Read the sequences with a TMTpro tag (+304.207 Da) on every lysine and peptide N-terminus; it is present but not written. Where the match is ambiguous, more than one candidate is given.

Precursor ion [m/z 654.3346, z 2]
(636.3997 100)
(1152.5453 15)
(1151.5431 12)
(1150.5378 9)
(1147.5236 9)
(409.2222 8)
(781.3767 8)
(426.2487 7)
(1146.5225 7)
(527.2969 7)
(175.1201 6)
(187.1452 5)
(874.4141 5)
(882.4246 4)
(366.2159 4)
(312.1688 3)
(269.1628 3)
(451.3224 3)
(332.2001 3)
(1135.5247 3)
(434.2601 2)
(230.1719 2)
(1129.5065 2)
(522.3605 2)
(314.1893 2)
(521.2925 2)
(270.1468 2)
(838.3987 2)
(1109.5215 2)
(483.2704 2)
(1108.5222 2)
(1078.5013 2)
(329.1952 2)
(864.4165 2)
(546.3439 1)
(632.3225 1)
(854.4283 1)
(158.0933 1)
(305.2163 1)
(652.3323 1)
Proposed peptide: ESMETPPGR (0.99)
Mods: only the fixed ones; Monoisotopic mass: 1306.6512 Da; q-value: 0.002; Protein: Calmodulin-regulated spectrin-associated protein 2 (Camsap2, Q8C1B1); Protein positions: 824-832
Peak identities: y1-NH3 at 158.0933, y1 at 175.1201, intact tag at 305.2163, y3-NH3 at 312.1688, y3 at 329.1952, y4-NH3 at 409.2222, y4 at 426.2487, b1 at 434.2601, b2 at 521.2925, y5 at 527.2969, b3 at 652.3323, b4 at 781.3767, a5 at 854.4283, b5-H2O at 864.4165, y8 at 874.4141, b5 at 882.4246

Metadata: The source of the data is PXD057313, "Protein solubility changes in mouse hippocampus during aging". The sample under study is from Mus musculus. Recorded for this sample: run type: fraction series; material: hippocampus; fraction: 14. Protease used: trypsin. The fragmentation method was HCD, and the measurements were made on Orbitrap Exploris 480.